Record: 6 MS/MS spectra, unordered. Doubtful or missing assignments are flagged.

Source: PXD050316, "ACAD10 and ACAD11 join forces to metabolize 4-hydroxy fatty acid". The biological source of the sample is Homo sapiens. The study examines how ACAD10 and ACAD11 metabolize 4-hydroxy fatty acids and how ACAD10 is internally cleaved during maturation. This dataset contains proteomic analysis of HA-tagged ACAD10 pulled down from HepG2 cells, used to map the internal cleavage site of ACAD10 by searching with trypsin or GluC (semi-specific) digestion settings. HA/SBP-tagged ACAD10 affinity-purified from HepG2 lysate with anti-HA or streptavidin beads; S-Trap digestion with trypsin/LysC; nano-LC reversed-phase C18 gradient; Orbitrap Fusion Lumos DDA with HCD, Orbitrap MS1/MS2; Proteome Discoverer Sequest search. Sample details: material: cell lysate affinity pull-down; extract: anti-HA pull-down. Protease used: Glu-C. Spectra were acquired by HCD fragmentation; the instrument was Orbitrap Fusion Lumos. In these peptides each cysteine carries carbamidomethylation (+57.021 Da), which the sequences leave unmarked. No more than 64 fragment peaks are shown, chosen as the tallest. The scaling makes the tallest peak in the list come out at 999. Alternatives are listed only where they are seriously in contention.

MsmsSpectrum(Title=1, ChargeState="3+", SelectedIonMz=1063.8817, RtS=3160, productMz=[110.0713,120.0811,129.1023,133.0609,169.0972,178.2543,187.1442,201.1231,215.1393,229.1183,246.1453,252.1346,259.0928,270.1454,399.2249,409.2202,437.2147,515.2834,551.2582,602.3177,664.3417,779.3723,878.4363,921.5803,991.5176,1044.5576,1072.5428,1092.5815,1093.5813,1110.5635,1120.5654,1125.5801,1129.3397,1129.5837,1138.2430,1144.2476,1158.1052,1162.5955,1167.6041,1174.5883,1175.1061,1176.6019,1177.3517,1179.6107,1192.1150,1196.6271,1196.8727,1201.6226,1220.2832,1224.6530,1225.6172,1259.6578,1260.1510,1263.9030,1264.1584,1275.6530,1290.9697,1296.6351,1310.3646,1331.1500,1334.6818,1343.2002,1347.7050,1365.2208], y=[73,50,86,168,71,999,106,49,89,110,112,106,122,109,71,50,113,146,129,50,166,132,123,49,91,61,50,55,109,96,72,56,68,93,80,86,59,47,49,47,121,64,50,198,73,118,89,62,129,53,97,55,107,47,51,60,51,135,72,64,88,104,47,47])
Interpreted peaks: -
Putative peptide: none found
Observed mass: 3188.623 Da

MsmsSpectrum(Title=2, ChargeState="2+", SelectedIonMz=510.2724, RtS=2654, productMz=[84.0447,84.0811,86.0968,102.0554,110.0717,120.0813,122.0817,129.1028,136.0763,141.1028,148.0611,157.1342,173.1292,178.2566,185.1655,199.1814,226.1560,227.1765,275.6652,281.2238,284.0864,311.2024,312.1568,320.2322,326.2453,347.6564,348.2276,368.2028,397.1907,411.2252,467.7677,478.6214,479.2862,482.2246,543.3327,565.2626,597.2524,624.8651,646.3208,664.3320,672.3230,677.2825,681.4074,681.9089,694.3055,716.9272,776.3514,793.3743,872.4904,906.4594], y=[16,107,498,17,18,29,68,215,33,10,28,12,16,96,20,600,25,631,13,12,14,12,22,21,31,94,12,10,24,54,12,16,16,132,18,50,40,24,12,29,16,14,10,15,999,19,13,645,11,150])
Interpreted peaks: -
Putative peptide: no confident match
Observed mass: 1018.530 Da

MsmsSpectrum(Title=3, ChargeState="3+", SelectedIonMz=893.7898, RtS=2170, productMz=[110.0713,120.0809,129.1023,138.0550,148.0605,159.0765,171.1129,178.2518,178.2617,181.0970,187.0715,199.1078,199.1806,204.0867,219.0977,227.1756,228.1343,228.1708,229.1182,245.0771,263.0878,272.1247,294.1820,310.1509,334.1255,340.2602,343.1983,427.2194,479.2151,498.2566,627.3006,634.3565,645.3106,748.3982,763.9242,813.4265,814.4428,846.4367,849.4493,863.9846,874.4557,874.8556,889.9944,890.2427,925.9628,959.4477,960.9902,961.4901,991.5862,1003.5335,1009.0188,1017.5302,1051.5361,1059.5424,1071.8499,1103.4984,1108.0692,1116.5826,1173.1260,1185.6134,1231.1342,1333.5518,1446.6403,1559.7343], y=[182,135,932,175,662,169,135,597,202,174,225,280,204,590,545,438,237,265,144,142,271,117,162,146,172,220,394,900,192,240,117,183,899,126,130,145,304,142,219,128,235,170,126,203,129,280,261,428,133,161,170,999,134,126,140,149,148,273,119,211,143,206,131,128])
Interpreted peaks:
- y1, 148.06
- y2, 219.10
- b2, 228.17
- y3, 334.13
- b3, 343.20
- b8-NH3²⁺, 427.22
- PTIDA internal, 498.26
- y6-H2O, 627.30
- y6, 645.31
- b7, 813.43
- b18²⁺, 960.99
- b18²⁺ iso1, 961.49
- b19-NH3²⁺, 1009.02
- b19²⁺, 1017.53
- b21-NH3²⁺, 1108.07
- b21²⁺, 1116.58
- b22²⁺, 1173.13
- b11, 1185.61
Putative peptide: VKDPNMKGAMLTNTGKYAIPTIDAE via the M+1 peak (confidence 0.90)
Modified residues: none; Monoisotopic mass: 2677.3455 Da; Explained intensity: 41%; Organism: Homo sapiens; Observed mass: 2678.348 Da (M+1 peak); Residues whose order the peaks leave open: V1-K2, P4-K7, G8-L11, T12-A18, P20-T21

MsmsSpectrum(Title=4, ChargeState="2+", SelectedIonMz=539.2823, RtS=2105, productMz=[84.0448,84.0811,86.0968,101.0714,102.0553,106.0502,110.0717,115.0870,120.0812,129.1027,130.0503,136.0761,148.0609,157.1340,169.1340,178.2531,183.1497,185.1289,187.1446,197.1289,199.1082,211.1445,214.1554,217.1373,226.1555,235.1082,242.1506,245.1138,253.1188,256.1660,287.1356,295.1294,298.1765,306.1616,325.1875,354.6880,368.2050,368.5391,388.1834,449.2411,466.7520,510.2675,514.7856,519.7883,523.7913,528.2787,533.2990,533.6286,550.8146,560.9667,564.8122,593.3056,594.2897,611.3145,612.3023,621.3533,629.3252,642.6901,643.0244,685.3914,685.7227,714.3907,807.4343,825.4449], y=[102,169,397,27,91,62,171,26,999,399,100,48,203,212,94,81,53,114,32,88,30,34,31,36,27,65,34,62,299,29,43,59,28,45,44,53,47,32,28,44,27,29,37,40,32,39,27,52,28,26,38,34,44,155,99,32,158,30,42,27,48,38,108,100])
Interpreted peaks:
- imm Q-NH3, 84.04
- imm L/I, 86.10
- a1, 101.07
- y1, 106.05
- imm F, 120.08
- PV-CO internal, 169.13
- PV internal, 197.13
- TP internal, 199.11
- a2, 214.16
- y2-H2O, 235.11
- b2, 242.15
- y2, 253.12
- TGQ internal, 287.14
- TPV internal, 298.18
- b3-H2O, 325.19
- TGQT internal, 388.18
- y4, 449.24
- b5-H2O, 510.27
- b5, 528.28
- b6-H2O, 611.31
- b6-NH3, 612.30
- b6, 629.33
- b8-H2O, 807.43
- b8, 825.44
Putative peptide: QLTGQTPVFS (confidence 0.99)
Modified residues: none; Monoisotopic mass: 1076.5502 Da; Explained intensity: 53%; Organism: Homo sapiens; Observed mass: 1076.550 Da; Residues whose order the peaks leave open: Q1-L2, T3-Q5, P7-V8

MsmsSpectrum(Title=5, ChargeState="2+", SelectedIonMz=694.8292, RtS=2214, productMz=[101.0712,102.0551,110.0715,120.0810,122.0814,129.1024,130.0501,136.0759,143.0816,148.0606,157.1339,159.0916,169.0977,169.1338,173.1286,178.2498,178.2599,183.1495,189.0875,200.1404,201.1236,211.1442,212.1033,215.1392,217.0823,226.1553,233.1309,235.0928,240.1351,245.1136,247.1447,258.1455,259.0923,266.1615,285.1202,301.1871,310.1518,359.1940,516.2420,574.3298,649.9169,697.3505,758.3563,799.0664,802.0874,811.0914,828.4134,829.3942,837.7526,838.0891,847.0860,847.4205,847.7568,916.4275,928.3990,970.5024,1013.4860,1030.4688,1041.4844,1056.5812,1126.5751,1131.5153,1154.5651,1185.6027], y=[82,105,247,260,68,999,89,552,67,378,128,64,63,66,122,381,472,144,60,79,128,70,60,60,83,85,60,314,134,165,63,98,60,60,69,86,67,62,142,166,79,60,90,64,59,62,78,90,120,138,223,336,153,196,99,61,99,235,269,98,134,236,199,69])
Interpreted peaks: -
Putative peptide: unassigned
Observed mass: 1387.644 Da

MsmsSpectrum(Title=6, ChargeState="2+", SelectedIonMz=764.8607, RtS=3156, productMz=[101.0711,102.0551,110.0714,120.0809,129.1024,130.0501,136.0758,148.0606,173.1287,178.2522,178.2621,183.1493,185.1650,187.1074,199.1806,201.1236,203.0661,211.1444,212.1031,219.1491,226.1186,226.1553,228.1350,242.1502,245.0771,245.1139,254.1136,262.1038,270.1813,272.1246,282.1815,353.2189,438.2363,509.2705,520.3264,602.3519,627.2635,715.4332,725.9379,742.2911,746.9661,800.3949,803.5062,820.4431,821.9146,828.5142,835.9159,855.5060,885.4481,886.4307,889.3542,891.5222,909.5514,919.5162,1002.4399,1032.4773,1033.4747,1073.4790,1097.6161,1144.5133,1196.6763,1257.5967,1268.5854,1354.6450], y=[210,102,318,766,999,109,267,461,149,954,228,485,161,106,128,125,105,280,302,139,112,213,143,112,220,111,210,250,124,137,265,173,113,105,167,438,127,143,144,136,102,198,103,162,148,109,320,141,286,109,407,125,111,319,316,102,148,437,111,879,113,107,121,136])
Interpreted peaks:
- imm E, 102.06
- imm F, 120.08
- y1-H2O, 130.05
- y1, 148.06
- b3-H2O, 254.11
- b3, 272.12
- PIA internal, 282.18
- PIAA internal, 353.22
- b5-H2O, 438.24
- b6-H2O, 509.27
- y5, 627.26
- y6, 742.29
- y7, 889.35
- y8, 1002.44
- y9, 1073.48
- y10, 1144.51
- y11, 1257.60
- b12, 1268.59
- y12, 1354.65
Putative peptide: SSPIAAIFDTENLE, carrying a sodium ion in place of a proton (+21.982 Da) at an undetermined site (confidence 0.90)
Organism: Homo sapiens; Observed mass: 1527.707 Da